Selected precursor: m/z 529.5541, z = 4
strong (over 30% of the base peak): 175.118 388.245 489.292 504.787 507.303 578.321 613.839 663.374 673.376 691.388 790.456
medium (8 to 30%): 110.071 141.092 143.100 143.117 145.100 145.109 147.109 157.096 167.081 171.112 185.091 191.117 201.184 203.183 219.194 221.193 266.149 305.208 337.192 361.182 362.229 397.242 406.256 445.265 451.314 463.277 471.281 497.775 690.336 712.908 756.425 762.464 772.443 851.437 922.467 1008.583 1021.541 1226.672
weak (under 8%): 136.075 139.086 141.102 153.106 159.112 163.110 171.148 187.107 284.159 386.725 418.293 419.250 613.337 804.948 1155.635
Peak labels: 175.118 (y1 +R), 361.182 (y3 +GE), 397.242 (y4 2+ +K(itraq8)), 504.787 (y6 2+ +SQ), 1155.635 (y7 +F), 578.321 (y7 2+), 1226.672 (y8 +A), 613.839 (y8 2+), 663.374 (y9 2+ +V), 712.908 (y10 2+ +V), 756.425 (y11 2+ +S), 804.948 (y12 2+ +P), 406.256 (b1 +(itraq8)-T), 507.303 (b2 +T), 691.388 (b4 +PS), 790.456 (b5 +V), 489.292 (b2-H2O), 673.376 (b4-H2O), 772.443 (b5-H2O), 762.464 (a5), 143.117 (internal VA-CO), 157.096 (internal PS-CO), 159.112 (internal SV-CO), 167.081 (internal PS-H2O), 171.112 (internal VA), 185.091 (internal PS), 187.107 (internal SV), 266.149 (internal PSV-H2O), 284.159 (internal PSV), 305.208 (tag ion)
Proposed peptide: (itraq8)-TTPSVVAFSQK(itraq8)GER - almost certain, 99%
Modified residues: an iTRAQ 8-plex tag on the N-terminus and an iTRAQ 8-plex tag on K11 | Calculated monoisotopic mass: 2114.1945 Da | Explained intensity: 64% | Bonds covered: 11 of 13 | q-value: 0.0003 | Precursor neutral mass: 2114.187 Da | Order taken from the database: S9-Q10, G12-E13

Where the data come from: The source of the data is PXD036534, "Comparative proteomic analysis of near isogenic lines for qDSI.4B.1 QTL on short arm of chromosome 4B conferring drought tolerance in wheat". The material is from Triticum aestivum. Sample conditions: strain: near-isogenic line pair qDSI.4B.1-8; material: flag leaf; time: 7 days after anthesis; fraction: 8. Protein cleavage by trypsin. Which instrument? Q Exactive HF.